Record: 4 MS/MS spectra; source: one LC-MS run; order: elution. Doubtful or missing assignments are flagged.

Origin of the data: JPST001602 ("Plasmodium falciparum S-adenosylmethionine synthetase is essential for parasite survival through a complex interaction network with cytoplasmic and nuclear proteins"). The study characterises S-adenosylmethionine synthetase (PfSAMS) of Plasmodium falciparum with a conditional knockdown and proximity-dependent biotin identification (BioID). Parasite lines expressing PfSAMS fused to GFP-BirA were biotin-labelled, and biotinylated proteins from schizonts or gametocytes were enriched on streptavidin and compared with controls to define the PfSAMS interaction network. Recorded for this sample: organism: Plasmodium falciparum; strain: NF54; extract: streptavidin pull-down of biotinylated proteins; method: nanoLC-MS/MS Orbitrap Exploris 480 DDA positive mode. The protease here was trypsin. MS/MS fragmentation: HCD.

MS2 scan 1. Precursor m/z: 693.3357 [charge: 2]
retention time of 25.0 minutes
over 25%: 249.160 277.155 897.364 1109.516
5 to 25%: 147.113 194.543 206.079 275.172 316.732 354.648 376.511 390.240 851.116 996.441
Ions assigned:
249.16,a2
277.16,b2
897.36,y8
1109.52,y10
996.44,y9
275.17,y2
390.24,b3
147.11,y1
Best hit: YILVSN(deam)SSMDQK
Probability: 0.80
Close rivals: something else - 0.20

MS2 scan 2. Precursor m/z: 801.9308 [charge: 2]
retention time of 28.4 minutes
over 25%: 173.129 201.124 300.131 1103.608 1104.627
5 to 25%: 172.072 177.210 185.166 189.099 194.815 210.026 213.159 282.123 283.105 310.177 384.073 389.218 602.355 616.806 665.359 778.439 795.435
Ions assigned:
1103.61,y9
173.13,a2
300.13,internal-NGQ
201.12,b2
310.18,y2
172.07,internal-NG
665.36,y5
778.44,y6
Best hit: TVNGQPDIIQQVYK
Probability: 0.90

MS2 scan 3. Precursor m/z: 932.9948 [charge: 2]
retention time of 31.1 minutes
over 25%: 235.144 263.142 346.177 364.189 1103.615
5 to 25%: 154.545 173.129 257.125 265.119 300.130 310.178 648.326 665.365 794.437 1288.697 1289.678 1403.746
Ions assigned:
1103.62,y9
364.19,b3
346.18,b3-H2O
263.14,b2
235.14,a2
300.13,internal-NGQ
665.37,y5
1288.70,y11
310.18,y2
257.13,internal-QQ
265.12,internal-YT
Best hit: VYTVNGQPDIIQQVYK
Probability: 0.90

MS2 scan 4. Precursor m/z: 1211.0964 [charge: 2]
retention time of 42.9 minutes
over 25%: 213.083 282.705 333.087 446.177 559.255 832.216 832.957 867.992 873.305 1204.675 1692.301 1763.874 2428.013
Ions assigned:
1204.68,y11
559.26,b5
333.09,b3
1763.87,y17
446.18,b4
Best hit: N(deam)GC(cam)ILVGEGANMPSTVDAINLFK
Probability: 0.60
Close rivals: something else - 0.40